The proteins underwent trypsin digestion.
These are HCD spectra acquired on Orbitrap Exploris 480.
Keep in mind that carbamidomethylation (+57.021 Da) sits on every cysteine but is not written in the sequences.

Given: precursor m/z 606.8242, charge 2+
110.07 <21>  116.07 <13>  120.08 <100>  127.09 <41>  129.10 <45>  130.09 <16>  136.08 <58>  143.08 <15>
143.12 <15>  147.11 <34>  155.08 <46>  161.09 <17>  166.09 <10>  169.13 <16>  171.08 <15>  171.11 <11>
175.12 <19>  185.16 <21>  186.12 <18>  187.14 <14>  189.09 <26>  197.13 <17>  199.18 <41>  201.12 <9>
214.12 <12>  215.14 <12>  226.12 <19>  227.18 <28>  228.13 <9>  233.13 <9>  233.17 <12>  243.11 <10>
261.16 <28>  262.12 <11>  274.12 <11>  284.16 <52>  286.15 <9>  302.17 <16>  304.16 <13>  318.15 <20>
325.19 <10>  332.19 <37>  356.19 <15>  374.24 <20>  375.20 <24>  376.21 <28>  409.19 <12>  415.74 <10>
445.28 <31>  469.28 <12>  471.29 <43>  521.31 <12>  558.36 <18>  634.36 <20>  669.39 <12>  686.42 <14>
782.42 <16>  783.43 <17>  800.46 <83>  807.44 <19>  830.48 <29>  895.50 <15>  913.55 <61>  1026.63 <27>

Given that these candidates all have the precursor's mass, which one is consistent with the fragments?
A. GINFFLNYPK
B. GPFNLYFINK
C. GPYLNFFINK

C
Compare the matched b and y ions: 3 for A, 5 for B and 8 for C.

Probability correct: 0.99
Fragment assignments:
imm. F 120.08
a2 127.09
y1-H2O 129.10
y1-NH3 130.09
imm. Y 136.08
y1 147.11
b2 155.08
y2 261.16
b3 318.15
y3 374.24
int. LNF 375.20
int. NFF 409.19
y4 521.31
y6 782.42
y7 895.50